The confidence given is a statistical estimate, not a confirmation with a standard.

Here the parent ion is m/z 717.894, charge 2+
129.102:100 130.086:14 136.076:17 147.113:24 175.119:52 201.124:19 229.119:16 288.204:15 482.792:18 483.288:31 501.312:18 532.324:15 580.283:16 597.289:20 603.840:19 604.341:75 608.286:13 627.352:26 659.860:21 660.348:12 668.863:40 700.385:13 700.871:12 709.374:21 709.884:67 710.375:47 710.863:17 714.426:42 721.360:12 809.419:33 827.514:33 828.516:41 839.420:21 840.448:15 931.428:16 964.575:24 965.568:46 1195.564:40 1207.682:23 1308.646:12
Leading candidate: VEGGQHLNVNVLR (very strong)
Mods: none
Monoisotopic mass: 1433.7739 Da
Intensity explained: 30%
Measured neutral mass: 1433.773 Da
Order not fixed by the main ion series: V1-E2, G3-Q5, N8-V9, N10-V11
Interpreted peaks: 175.12 y1 +R, 288.20 y2 +L, 501.31 y4 +NV, 714.43 y6 +NV, 827.51 y7 +L, 964.58 y8 +H, 482.79 y8 2+, 603.84 y11 2+ +GGQ, 229.12 b2 +VE, 608.29 b6, 721.36 b7 +L, 659.86 y12-NH3 2+, 201.12 a2, 580.28 a6, 709.37 p-NH3 2+

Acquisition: The peptides result from digestion with trypsin. The measurements used LTQ Orbitrap Elite as the mass spectrometer and HCD for fragmentation.